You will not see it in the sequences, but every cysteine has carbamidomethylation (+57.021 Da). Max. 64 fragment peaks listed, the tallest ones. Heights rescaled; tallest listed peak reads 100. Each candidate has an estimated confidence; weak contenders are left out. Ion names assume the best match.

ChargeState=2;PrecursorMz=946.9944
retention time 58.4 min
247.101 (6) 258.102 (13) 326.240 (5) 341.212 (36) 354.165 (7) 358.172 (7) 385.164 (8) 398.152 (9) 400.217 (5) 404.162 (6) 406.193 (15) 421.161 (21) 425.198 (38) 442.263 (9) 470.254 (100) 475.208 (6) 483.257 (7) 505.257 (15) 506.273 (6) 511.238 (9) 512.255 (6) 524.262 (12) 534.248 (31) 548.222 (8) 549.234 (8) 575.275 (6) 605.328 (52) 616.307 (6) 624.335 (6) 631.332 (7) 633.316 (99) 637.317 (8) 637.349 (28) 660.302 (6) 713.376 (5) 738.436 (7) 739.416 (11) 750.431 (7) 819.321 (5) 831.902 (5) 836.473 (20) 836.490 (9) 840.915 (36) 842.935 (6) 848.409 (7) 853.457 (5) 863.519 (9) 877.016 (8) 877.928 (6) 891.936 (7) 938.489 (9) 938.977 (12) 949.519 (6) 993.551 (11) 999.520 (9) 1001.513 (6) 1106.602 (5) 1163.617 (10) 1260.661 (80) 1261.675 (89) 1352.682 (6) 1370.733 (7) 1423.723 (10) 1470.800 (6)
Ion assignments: {"y(3)": 425.20, "y(4)": 524.26, "y(5)": 637.35, "y(6)": 750.43, "y(7)": 863.52, "y(9)": 1106.60, "y(10)": 1163.62, "y(11)": 1260.66, "y(12)": 1423.72, "y(14)^2": 840.92, "b(3)": 341.21, "b(4)": 470.25, "b(5)": 633.32, "y(14)-H2O^2": 831.90, "b(12)-NH3": 1352.68, "a(4)": 442.26, "precursor-NH3^2": 938.49, "LLV internal": 326.24, "y(11) 13C": 1261.68}
Peptide matches: {"IVQEYPGNELLLVYDK": "secure"}
Chemical formula: C88H137N19O27; Calculated mass: 1891.9931 Da; Bond coverage: 11 of 15; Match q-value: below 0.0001; Observed mass: 1891.974 Da

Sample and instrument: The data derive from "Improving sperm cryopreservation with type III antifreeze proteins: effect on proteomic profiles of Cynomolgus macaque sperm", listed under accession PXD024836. Recorded for this sample: organism: Macaca fascicularis; material: sperm. Proteolysis: trypsin. The mass spectrometer was timsTOF Pro.